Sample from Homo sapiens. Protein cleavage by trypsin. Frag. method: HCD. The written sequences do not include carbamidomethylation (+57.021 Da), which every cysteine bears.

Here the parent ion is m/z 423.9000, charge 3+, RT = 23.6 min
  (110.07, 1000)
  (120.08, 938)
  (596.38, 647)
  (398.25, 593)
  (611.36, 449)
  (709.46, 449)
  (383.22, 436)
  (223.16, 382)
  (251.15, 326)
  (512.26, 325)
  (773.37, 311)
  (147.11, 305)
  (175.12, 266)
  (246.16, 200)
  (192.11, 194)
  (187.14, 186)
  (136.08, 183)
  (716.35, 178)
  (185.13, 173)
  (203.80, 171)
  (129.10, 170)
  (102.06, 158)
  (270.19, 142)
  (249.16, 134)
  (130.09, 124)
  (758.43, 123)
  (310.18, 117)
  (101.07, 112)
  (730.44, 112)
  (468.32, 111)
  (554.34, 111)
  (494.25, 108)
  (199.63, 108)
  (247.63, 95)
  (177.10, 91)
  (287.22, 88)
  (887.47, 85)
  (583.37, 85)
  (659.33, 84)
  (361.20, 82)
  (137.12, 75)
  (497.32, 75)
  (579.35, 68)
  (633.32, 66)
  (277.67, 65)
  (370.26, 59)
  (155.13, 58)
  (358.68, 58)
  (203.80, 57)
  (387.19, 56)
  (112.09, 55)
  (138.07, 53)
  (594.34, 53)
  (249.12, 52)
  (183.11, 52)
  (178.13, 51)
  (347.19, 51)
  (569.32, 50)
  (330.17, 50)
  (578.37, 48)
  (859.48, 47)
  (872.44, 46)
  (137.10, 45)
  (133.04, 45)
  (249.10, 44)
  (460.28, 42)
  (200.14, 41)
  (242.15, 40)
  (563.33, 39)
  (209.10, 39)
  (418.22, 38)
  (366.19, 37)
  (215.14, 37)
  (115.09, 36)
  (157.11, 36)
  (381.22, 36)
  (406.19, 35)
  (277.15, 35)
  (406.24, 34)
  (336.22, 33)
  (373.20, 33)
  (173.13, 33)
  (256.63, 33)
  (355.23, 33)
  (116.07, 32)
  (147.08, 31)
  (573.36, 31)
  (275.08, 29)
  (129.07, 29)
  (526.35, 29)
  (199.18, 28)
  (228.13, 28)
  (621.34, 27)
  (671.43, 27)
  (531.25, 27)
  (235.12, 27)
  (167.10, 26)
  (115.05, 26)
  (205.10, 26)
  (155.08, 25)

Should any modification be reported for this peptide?
Modifications to report: none.

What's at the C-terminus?
R = arginine.

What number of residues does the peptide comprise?
11 residues in total.

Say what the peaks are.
{"175.12": "y1+ +R", "246.16": "y2+ +A", "383.22": "y3+ +H", "192.11": "y3++", "512.26": "y4+ +E", "256.63": "y4++", "659.33": "y5+ +F", "330.17": "y5++", "716.35": "y6+ +G", "358.68": "y6++", "773.37": "y7+ +G", "387.19": "y7++", "872.44": "y8+ +V", "270.19": "b2+ +RL", "398.25": "b3+ +Q", "199.63": "b3++", "497.32": "b4+ +V", "554.34": "b5+ +G", "277.67": "b5++", "611.36": "b6+ +G", "758.43": "b7+ +F", "887.47": "b8+ +E", "157.11": "y1-H2O+", "366.19": "y3-NH3+", "494.25": "y4-H2O+", "247.63": "y4-H2O++", "381.22": "b3-NH3+", "594.34": "b6-NH3+", "370.26": "a3+", "526.35": "a5+", "583.37": "a6+", "730.44": "a7+", "859.48": "a8+", "418.22": "precursor-NH3+++", "115.05": "internal GG", "177.10": "internal GF-CO", "200.14": "internal QV-CO", "205.10": "internal GF", "209.10": "internal HA", "228.13": "internal QV", "242.15": "internal LQ", "101.07": "imm. Q", "102.06": "imm. E", "110.07": "imm. H", "112.09": "imm. R-NH3", "120.08": "imm. F"}

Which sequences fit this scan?
RLQVGGFEHAR
Probability correct: 0.99
Could also be: -

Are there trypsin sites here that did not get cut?
No cut occurred after R1, so the count is 1.

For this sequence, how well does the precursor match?
The theoretical m/z is 423.8985, which gives an error of +3.4 ppm.